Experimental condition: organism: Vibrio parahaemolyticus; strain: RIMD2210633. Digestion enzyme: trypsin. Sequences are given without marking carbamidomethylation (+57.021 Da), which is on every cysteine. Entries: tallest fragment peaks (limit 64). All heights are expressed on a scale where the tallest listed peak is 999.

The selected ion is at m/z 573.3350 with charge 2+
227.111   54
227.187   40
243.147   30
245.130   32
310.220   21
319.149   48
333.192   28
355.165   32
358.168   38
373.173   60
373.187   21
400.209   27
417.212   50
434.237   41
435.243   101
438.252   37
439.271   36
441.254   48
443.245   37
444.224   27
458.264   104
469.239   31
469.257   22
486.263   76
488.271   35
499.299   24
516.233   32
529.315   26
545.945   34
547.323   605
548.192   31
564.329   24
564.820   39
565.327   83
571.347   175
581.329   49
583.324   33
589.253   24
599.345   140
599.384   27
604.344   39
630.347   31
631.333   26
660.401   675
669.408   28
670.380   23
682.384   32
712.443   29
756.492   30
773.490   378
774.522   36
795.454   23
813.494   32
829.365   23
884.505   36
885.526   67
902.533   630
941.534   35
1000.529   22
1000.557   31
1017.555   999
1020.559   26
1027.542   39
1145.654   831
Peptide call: KDELIITASR 0.99
Backbone bonds with an ion: 8 of 9 | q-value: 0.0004
Peak identities:
227.111   54 ?
227.187   40 ?
243.147   30 ?
245.130   32 ?
310.220   21 ?
319.149   48 ?
333.192   28 y3
355.165   32 b3-H2O
358.168   38 ?
373.173   60 b3
373.187   21 ?
400.209   27 ?
417.212   50 y4-NH3
434.237   41 y4
435.243   101 ?
438.252   37 ?
439.271   36 ?
441.254   48 ?
443.245   37 ?
444.224   27 ?
458.264   104 a4
469.239   31 ?
469.257   22 ?
486.263   76 b4
488.271   35 ?
499.299   24 ?
516.233   32 ?
529.315   26 y5-H2O
545.945   34 ?
547.323   605 y5
548.192   31 ?
564.329   24 precursor-H2O(2+)
564.820   39 precursor-NH3(2+)
565.327   83 ?
571.347   175 a5
581.329   49 b5-H2O
583.324   33 ?
589.253   24 ?
599.345   140 b5
599.384   27 ?
604.344   39 ?
630.347   31 ?
631.333   26 ?
660.401   675 y6
669.408   28 ?
670.380   23 ?
682.384   32 ?
712.443   29 ?
756.492   30 ?
773.490   378 y7
774.522   36 ?
795.454   23 b7-H2O
813.494   32 ?
829.365   23 ?
884.505   36 b8
885.526   67 ?
902.533   630 y8
941.534   35 ?
1000.529   22 y9-NH3
1000.557   31 ?
1017.555   999 y9
1020.559   26 ?
1027.542   39 ?
1145.654   831 precursor